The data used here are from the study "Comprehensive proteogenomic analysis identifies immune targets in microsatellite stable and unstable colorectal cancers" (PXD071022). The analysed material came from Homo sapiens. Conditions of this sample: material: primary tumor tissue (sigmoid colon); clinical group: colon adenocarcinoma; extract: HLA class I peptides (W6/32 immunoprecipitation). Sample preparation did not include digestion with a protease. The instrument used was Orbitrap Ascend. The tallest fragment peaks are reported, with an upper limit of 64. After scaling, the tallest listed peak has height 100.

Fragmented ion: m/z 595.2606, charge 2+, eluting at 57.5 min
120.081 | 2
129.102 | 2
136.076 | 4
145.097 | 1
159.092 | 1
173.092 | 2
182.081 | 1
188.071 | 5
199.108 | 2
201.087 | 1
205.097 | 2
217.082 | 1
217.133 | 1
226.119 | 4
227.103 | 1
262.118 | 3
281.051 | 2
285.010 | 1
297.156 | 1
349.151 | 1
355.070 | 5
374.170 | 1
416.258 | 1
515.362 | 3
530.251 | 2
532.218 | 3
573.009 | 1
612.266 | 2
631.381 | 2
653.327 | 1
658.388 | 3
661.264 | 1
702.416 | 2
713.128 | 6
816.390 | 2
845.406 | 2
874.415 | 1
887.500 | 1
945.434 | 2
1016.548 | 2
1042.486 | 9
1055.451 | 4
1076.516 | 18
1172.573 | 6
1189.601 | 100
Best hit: AEDPQASAASGW
How sure: 0.90
Modifications: none; Calculated monoisotopic mass: 1188.5047 Da; Explained intensity: 6%; Protein match: Microtubule organization protein AKNA (AKNA, Q7Z591); Location: 515-526; Taxon: Homo sapiens; Precursor neutral mass: 1188.507 Da; Order not fixed by the main ion series: A1-E2, P4-A6, S7-A9
Annotated peaks: y2 = 262.12; y1 = 205.10; b6 = 612.27; a2 = 173.09; y3 = 349.15; b2 = 201.09; y9 = 874.42; immonium W = 159.09